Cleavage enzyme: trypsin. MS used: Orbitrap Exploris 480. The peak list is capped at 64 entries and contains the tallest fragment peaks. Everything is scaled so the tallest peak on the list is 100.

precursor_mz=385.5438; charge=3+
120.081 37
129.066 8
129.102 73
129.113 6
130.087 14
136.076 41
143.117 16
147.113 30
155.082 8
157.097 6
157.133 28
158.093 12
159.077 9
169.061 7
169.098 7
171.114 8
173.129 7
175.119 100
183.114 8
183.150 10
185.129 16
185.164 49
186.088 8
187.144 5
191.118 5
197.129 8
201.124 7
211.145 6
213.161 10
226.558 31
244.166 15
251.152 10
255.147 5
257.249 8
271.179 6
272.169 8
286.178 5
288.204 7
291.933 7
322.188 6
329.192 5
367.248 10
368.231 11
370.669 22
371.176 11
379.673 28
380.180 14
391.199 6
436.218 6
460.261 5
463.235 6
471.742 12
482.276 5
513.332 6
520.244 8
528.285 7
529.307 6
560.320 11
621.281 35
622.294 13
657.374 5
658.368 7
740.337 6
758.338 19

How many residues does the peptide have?
10 residues long.

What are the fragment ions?
y1 175.119; y3 391.199; y4 520.244; y5 621.281; y6 758.338; y6 2+ 379.673; y7 2+ 436.218; y8 2+ 471.742; y9 2+ 528.285; b2 213.161; y1-NH3 158.093; y6-H2O 740.337; y6-H2O 2+ 370.669; a2 185.164; int(ALH) 322.188; immonium R 129.113

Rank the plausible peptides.
VIALHTESER (confidence 0.99)

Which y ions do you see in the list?
y1, y3, y4, y5, y6, y7, y8 and y9.

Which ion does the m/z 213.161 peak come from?
The peak at m/z 213.161 is the ion b2, which here means the first 2 residues (VI), charge 1+.

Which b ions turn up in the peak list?
b2.